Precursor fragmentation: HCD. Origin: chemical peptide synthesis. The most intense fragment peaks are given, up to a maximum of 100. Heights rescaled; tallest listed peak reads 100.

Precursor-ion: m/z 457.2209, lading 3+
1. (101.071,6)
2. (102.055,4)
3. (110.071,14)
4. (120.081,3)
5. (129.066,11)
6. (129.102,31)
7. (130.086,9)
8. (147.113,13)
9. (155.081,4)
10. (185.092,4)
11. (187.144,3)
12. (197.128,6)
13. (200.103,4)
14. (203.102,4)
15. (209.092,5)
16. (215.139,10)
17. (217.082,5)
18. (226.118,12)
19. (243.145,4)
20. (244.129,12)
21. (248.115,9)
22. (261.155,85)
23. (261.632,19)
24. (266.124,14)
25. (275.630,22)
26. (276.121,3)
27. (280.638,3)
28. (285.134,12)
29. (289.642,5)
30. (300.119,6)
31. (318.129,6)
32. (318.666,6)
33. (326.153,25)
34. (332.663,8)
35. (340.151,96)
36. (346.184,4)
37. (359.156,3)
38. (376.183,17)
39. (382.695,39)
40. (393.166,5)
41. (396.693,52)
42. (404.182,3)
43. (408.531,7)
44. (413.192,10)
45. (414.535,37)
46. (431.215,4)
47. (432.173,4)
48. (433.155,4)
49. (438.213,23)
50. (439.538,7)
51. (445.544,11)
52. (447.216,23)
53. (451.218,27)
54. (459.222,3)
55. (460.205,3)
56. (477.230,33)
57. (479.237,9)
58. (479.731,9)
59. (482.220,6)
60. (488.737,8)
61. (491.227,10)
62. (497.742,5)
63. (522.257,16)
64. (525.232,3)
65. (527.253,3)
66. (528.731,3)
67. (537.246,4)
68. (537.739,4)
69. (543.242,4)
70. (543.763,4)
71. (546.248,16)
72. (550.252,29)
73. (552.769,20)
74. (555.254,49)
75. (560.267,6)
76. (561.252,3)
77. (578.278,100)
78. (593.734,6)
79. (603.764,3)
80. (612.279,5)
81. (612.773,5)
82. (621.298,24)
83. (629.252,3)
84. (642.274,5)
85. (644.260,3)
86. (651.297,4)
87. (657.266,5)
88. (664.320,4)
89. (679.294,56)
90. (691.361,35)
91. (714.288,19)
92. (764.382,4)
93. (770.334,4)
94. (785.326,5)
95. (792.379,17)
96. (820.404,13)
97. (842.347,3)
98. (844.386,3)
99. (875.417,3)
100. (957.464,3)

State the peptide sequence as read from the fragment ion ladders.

The neutral mass is 1368.641 Da for the 3+ precursor at m/z 457.2209.

y series, C-terminal residue first, counted from water plus a proton (19.018):
y1 147.113: +128.095 = K
y2 261.155: +114.042 = N
y3 376.183: +115.028 = D
y4 477.230: +101.047 = T
y5 578.278: +101.048 = T
y6 691.361: +113.083 = L/I
y7 820.404: +129.043 = E
y8 957.464: +137.060 = H
Final y -> MH+: 412.18 = an open gap

b ladder, starting at 1.007 for a proton, read from the N-terminus:
b? 129.066: +128.059 = perhaps Q, or A + G (order unknown)
b? 266.124: +137.058 = H
b? 413.192: +147.068 = F
b? 550.252: +137.060 = H
b? 679.294: +129.042 = E
b? 792.379: +113.085 = L/I

The steps fix <gap 128.059>HFHELTTDNK, where a mass stands for residues that they leave open. Mass does not tell L from I, so L stands for either.

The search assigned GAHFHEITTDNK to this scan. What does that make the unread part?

128.059 Da is GA, whose residues add up to 128.059.
The whole peptide comes to 1368.642 Da, against 1368.641 measured.

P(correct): 99%
Marked peaks: [(101.071, "a(2)+"), (102.055, "immonium E"), (110.071, "immonium H"), (120.081, "immonium F"), (129.066, "b(2)+"), (129.102, "y(1)-H2O+"), (130.086, "y(1)-NH3+"), (147.113, "y(1)+"), (185.092, "internal TT-H2O"), (187.144, "internal IT-CO"), (197.128, "internal IT-H2O"), (203.102, "internal TT"), (215.139, "internal IT"), (217.082, "internal TD"), (243.145, "y(2)-H2O+"), (244.129, "y(2)-NH3+"), (248.115, "b(3)-H2O+"), (261.155, "y(2)+"), (266.124, "b(3)+"), (275.630, "b(5)++"), (280.638, "y(5)-H2O++"), (285.134, "internal HF"), (289.642, "y(5)++"), (300.119, "internal TTD-H2O"), (318.129, "internal TTD"), (340.151, "b(6)++"), (346.184, "y(6)++"), (359.156, "y(3)-NH3+"), (376.183, "y(3)+"), (396.693, "b(7)++"), (413.192, "b(4)+"), (414.535, "y(10)+++"), (431.215, "internal ITTD"), (432.173, "internal TTDN"), (438.213, "b(8)-H2O++"), (447.216, "b(8)++"), (451.218, "precursor-H2O+++"), (459.222, "y(4)-H2O+"), (460.205, "y(4)-NH3+"), (477.230, "y(4)+"), (479.237, "y(8)++"), (488.737, "b(9)-H2O++"), (497.742, "b(9)++"), (522.257, "a(5)+"), (543.763, "y(9)-H2O++"), (546.248, "b(10)-H2O++"), (550.252, "b(5)+"), (552.769, "y(9)++"), (555.254, "b(10)++"), (560.267, "y(5)-H2O+"), (561.252, "y(5)-NH3+"), (578.278, "y(5)+"), (603.764, "b(11)-NH3++"), (612.279, "b(11)++"), (621.298, "y(10)++"), (651.297, "a(6)+"), (679.294, "b(6)+"), (691.361, "y(6)+"), (764.382, "a(7)+"), (792.379, "b(7)+"), (820.404, "y(7)+"), (875.417, "b(8)-H2O+"), (957.464, "y(8)+")]